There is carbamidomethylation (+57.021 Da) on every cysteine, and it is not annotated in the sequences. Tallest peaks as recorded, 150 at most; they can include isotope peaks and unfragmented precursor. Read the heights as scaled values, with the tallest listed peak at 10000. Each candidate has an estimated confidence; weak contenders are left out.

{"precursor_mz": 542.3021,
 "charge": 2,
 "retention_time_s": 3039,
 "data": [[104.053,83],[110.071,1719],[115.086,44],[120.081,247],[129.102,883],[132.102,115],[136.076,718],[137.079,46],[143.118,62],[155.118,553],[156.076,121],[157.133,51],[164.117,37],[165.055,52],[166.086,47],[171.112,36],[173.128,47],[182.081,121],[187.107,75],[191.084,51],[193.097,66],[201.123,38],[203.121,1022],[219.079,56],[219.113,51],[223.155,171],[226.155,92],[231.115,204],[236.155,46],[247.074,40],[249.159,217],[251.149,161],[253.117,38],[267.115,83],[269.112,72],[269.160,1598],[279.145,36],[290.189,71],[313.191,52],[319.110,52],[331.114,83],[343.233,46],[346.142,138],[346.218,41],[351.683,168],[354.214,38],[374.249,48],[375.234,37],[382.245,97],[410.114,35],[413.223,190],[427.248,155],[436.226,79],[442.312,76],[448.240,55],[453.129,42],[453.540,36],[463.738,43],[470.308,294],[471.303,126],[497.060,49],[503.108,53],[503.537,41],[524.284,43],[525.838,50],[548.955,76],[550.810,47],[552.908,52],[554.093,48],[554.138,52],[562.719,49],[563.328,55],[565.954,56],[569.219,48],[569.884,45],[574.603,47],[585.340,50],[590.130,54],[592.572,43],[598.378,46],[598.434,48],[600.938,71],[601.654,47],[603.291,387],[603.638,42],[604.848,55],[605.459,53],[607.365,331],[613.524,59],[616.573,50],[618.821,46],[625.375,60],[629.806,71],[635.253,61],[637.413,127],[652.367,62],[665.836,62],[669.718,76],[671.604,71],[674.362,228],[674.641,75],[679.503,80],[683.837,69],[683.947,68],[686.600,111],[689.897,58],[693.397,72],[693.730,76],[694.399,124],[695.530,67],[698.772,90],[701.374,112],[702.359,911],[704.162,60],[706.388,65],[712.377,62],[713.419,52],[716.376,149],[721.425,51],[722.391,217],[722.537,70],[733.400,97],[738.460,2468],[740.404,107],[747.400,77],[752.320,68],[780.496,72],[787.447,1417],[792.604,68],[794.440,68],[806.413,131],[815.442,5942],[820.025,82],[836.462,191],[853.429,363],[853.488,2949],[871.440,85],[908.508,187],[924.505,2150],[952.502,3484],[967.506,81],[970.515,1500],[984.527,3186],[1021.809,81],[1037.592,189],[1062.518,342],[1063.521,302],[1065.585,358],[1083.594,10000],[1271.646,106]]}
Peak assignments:
m/z 104.05: immonium M
m/z 110.07: immonium H
m/z 132.10: y1
m/z 203.12: a2
m/z 219.08: MD-CO internal
m/z 231.12: b2
m/z 247.07: MD internal
m/z 251.15: y2-H2O
m/z 269.16: y2
m/z 346.14: b3
m/z 351.68: b6^2+
m/z 382.25: y3
m/z 427.25: y7^2+
m/z 470.31: TRVI internal
m/z 603.29: b5
m/z 637.41: y5
m/z 674.36: a6
m/z 702.36: b6
m/z 738.46: y6
m/z 787.45: a7
m/z 815.44: b7
m/z 836.46: y7-NH3
m/z 853.49: y7
m/z 924.51: a8
m/z 952.50: b8
m/z 967.51: y8-NH3
m/z 984.53: y8
m/z 1083.59: precursor
Rank 1: VMDTRVIHI - very strong, 99%
Mods: none
Elemental formula: C47H82N14O13S
Calculated monoisotopic mass: 1082.5906 Da
Mass error: -0.9 ppm
Cleavages seen: 8 of 8
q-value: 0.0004
From protein: Cyclic AMP-dependent transcription factor ATF-6 beta (ATF6B, Q99941)
Precursor neutral mass: 1082.590 Da
Residues the ladder does not order: none

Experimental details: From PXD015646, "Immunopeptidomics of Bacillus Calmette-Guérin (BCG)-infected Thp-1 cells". Conditions of this sample: organism: Homo sapiens infected with Mycobacterium bovis BCG; strain: THP-1; material: macrophage-like cells (PMA-differentiated); treatment: infection with BCG-GFP; extract: HLA class I-bound peptides (W6/32 immunoprecipitation); fraction: pooled odd HPLC fractions. Prep note: protease digestion skipped. Analysis was carried out on Orbitrap Fusion Lumos.